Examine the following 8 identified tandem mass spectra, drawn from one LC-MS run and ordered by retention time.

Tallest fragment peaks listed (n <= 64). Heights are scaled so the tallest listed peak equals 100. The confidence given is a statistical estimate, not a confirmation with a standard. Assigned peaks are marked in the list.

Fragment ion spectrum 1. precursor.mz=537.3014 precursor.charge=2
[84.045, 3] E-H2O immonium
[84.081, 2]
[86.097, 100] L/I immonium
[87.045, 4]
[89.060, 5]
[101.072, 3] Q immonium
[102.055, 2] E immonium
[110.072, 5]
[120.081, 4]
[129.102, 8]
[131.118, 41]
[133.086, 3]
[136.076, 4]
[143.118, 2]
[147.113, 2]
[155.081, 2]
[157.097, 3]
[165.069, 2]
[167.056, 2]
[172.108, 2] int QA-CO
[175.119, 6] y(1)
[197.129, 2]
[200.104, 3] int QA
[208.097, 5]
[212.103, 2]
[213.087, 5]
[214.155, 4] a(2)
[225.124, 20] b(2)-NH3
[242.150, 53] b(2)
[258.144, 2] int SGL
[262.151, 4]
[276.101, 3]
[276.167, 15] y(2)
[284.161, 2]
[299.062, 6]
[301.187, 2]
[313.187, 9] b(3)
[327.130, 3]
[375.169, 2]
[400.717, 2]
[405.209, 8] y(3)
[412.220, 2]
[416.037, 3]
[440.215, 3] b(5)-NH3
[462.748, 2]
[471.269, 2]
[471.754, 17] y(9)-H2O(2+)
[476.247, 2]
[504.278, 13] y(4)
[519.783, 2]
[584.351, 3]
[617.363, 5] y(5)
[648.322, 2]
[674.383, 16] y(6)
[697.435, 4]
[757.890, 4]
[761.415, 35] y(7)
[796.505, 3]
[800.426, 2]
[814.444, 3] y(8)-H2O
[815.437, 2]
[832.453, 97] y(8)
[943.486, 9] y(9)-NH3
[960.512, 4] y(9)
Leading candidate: LQASGLVETR
Probability: 99%
Molecular formula: C45H80N14O16 | Bond coverage: 9 of 9 | Residues whose order the peaks leave open: none

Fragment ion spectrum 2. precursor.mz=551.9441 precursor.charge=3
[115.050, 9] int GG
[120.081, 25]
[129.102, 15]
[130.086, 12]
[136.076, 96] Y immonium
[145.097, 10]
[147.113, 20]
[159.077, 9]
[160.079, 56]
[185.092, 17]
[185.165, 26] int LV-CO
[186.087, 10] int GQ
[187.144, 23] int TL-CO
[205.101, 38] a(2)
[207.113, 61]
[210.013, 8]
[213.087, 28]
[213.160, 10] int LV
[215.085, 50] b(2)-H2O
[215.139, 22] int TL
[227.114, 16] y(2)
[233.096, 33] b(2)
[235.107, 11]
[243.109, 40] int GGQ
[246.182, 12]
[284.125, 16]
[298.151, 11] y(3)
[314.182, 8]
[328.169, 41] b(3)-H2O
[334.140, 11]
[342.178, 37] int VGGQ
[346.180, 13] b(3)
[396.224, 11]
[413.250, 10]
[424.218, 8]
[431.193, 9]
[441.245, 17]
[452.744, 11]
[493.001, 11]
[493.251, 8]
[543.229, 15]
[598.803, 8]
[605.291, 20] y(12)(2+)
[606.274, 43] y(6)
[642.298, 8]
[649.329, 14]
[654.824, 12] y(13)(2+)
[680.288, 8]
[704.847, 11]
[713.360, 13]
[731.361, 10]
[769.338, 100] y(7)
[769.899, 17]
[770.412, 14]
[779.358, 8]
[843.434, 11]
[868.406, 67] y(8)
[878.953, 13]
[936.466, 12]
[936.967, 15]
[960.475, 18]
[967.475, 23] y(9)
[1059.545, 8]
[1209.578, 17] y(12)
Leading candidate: MTLVGGQVVYGNHAHA
Probability: 99%
Molecular formula: C72H112N22O21S | Bond coverage: 9 of 15 | Residues whose order the peaks leave open: M1-T2, G5-Q7, G11-H13, H15-A16

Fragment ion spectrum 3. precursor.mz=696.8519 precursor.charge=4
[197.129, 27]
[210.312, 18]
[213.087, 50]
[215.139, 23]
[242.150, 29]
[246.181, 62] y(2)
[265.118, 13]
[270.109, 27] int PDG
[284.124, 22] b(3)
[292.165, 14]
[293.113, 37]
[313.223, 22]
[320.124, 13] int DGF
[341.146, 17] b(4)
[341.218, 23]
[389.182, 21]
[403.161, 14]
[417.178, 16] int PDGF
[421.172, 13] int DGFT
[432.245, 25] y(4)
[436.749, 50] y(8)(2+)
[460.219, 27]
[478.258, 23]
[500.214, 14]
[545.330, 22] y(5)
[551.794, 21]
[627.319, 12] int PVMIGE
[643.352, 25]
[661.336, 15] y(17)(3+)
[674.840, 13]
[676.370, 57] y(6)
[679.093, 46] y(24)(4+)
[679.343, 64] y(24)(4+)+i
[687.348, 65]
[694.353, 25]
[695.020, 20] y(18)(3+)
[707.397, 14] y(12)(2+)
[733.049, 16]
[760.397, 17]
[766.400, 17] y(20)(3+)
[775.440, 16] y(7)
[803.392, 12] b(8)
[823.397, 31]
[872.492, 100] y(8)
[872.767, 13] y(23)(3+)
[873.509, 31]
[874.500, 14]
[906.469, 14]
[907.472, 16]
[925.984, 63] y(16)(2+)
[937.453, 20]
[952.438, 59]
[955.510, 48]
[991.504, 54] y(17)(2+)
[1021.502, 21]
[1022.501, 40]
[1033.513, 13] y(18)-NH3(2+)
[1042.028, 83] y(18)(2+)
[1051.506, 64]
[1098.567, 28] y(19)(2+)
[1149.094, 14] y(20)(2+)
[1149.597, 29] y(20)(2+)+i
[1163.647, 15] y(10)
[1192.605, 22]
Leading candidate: APDGFTLTMGENHHLYKPVMIGEVK
Probability: 99%
Molecular formula: C125H194N32O36S2 | Bond coverage: 17 of 24 | Residues whose order the peaks leave open: G10-H13, H14-L15, Y16-K17, G22-E23, V24-K25

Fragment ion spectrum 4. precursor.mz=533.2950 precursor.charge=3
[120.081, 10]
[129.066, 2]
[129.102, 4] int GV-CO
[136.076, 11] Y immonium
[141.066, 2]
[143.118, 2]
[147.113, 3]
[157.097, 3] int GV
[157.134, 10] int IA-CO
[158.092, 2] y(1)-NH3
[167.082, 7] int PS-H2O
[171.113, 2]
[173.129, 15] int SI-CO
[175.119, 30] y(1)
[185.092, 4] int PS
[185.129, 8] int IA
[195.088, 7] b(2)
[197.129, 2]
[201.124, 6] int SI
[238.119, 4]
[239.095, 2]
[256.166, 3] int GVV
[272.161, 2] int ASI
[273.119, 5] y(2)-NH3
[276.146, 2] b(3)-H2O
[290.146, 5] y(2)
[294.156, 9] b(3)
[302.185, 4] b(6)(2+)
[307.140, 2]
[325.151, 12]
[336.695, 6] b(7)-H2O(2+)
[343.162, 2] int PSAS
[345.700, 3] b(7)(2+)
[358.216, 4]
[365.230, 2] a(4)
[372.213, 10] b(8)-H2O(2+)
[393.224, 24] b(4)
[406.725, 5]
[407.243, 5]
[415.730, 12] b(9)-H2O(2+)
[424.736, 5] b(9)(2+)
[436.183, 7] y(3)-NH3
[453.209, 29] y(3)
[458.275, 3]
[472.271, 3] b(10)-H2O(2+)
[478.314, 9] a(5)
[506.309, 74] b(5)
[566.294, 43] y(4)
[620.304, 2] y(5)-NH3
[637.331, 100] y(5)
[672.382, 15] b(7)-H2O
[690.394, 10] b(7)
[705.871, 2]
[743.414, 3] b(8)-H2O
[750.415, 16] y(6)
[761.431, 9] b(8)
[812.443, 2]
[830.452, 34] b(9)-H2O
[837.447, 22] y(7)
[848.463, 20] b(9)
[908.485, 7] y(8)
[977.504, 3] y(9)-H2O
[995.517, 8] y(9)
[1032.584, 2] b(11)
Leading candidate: HGVVLPSASIALYDR
Probability: 99%
Molecular formula: C72H116N20O21 | Bond coverage: 13 of 14 | Residues whose order the peaks leave open: H1-G2

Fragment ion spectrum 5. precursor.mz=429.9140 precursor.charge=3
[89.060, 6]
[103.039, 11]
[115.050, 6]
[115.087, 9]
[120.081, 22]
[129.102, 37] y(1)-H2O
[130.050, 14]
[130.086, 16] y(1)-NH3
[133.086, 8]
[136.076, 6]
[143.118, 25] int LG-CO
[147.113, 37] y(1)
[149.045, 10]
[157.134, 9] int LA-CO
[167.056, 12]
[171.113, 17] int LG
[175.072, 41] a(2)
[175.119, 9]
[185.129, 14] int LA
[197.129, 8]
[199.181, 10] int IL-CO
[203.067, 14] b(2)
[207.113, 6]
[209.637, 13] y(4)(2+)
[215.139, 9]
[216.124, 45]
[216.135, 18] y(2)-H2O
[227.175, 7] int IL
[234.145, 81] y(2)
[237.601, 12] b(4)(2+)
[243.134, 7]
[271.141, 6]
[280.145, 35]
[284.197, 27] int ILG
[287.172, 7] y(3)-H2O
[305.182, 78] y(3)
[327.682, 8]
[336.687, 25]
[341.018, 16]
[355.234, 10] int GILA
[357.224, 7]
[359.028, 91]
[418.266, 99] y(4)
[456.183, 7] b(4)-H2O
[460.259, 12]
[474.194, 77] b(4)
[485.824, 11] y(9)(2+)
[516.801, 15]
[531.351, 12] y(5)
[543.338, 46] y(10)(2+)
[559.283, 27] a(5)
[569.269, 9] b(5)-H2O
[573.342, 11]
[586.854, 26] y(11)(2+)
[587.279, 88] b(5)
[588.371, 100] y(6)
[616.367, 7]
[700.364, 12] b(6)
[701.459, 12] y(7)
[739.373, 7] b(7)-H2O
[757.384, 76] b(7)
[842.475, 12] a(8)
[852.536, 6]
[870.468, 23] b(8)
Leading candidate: DSDRILGILASK
Probability: 99%
Molecular formula: C55H98N16O19 | Bond coverage: 11 of 11 | Residues whose order the peaks leave open: none

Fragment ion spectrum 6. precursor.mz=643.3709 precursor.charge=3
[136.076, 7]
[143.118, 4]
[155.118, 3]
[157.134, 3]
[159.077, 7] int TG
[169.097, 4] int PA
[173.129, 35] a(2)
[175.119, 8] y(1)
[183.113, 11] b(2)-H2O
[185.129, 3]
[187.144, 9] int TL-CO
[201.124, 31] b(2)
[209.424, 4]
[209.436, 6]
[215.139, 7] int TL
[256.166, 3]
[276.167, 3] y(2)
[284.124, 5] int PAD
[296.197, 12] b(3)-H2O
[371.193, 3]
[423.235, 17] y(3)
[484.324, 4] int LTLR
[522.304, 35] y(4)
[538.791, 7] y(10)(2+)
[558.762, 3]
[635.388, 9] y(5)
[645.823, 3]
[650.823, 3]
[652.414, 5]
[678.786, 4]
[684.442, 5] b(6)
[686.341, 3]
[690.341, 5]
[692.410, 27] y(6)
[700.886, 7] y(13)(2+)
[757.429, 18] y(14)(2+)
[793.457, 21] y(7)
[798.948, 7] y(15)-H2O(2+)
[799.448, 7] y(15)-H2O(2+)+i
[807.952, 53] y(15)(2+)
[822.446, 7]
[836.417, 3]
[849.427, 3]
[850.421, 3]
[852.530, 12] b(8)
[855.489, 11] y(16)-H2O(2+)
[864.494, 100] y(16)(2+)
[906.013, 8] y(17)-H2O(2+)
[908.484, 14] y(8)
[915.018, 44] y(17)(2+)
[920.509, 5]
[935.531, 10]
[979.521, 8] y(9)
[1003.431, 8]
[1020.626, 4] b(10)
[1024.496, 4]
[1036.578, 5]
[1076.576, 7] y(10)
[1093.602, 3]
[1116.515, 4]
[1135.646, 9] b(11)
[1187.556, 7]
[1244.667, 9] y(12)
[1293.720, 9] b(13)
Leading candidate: VTLTLRPAPADTGIVFTR
Probability: 99%
Molecular formula: C87H146N24O25 | Bond coverage: 16 of 17 | Residues whose order the peaks leave open: P7-A8

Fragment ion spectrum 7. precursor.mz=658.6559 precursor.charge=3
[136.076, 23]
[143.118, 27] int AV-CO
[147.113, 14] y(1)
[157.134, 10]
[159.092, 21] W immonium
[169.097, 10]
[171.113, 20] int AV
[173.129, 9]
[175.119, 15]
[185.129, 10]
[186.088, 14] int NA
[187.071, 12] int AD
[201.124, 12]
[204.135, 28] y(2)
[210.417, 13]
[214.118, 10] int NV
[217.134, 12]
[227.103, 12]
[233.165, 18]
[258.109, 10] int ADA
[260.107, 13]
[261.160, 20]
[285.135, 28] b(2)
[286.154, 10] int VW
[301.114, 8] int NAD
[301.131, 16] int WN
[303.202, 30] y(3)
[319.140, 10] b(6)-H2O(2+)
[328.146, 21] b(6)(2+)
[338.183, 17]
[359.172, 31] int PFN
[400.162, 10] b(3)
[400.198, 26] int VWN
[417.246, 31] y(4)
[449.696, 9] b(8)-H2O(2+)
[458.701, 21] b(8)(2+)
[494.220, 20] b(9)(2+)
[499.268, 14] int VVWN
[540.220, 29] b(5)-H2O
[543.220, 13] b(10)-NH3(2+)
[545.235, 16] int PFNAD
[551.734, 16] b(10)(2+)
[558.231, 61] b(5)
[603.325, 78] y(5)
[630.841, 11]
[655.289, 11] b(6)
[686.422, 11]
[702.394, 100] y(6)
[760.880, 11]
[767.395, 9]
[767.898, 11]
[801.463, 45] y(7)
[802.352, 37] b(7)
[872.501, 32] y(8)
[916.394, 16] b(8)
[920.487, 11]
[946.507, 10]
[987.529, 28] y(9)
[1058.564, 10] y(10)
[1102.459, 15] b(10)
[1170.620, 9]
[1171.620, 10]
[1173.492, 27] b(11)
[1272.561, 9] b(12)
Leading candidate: FHDGTPFNADAVVWNVGK
Probability: 99%
Molecular formula: C91H128N24O26 | Bond coverage: 15 of 17 | Residues whose order the peaks leave open: F1-H2, G4-T5

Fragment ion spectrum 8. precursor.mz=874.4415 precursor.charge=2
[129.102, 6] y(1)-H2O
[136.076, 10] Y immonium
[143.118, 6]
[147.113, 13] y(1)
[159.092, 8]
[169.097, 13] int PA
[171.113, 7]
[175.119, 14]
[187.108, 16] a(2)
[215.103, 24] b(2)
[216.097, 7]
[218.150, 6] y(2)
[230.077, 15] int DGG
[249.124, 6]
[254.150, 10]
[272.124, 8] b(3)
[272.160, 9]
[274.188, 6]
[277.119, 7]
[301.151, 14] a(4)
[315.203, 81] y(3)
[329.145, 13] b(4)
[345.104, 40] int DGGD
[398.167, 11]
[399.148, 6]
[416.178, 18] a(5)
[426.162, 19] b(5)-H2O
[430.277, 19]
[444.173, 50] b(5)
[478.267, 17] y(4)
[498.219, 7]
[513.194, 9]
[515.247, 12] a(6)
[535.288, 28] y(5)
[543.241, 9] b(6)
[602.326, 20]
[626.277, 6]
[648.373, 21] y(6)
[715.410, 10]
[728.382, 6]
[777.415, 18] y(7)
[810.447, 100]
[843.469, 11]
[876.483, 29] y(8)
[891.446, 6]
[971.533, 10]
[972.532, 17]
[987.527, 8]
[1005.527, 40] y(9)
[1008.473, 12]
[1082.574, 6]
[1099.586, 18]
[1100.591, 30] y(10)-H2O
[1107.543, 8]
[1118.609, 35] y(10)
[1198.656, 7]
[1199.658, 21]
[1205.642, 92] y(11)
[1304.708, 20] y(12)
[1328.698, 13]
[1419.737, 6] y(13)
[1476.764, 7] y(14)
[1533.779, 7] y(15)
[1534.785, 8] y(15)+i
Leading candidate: VDGGDVSLEVELGYPAK
Probability: 99%
Molecular formula: C77H122N18O28 | Bond coverage: 15 of 16 | Residues whose order the peaks leave open: V1-D2
Likely also present: GLTFEVQQQLGDGVVR, charge 2, m/z 873.46; its peaks: 171.113 = b(2) | 175.119 = y(1) | 272.160 = b(3) | 274.188 = y(2) | 430.277 = y(4) | 602.326 = y(6) | 715.410 = y(7) | 843.469 = y(8) | 971.533 = y(9) | 1099.586 = y(10) | 1198.656 = y(11)

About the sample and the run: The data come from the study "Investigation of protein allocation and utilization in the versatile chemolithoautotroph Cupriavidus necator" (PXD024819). Source organism: Cupriavidus necator H16. Recorded for this sample: strain: H16 (DSM 428); genome: GCA_000009285.2; material: whole cells; setting: chemostat steady state; medium: minimal medium, ammonium limitation (fructose carbon source); dilution rate: 0.25 per hour. Digestion enzyme: trypsin. Instrument: Q Exactive HF; fragmentation: HCD.